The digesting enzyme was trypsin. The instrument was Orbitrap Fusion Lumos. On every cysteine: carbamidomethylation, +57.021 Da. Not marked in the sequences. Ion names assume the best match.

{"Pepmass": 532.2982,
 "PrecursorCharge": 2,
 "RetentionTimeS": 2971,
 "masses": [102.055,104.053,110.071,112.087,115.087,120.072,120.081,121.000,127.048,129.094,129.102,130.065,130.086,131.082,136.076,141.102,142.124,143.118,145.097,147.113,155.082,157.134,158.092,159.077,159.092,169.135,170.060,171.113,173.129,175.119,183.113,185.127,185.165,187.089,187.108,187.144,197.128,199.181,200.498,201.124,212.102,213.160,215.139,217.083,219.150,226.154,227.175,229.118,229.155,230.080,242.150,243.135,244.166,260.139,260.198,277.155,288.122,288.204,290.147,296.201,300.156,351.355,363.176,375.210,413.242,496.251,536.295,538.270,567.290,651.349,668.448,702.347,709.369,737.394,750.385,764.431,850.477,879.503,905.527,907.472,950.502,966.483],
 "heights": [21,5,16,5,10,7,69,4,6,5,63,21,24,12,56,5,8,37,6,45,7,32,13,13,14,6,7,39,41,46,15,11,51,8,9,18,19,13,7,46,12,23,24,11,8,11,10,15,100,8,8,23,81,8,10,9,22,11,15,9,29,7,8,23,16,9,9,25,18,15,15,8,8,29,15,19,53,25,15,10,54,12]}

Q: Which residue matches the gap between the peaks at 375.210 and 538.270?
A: For a gap of 163.060, the match is tyrosine (Y), with residue mass 163.063.

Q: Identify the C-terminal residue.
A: Lysine (K)

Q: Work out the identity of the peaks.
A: 102.06 Imm-E | 104.05 Imm-M | 129.10 y1-H2O | 130.09 y1-NH3 | 136.08 Imm-Y | 143.12 a2 | 147.11 y1 | 171.11 b2 | 226.15 y2-H2O | 244.17 y2 | 300.16 b3 | 375.21 y3 | 413.24 b4 | 538.27 y4 | 651.35 y5 | 764.43 y6 | 950.50 y8

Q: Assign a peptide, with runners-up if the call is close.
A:
1. LGEILYMPK, 0.99

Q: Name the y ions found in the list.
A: y1, y2, y3, y4, y5, y6 and y8.

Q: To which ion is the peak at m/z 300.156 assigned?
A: Assignment for m/z 300.156: b3, i.e. the first 3 residues (LGE), charge 1+.

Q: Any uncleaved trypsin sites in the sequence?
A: The peptide contains none.

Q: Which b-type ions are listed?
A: b2, b3 and b4.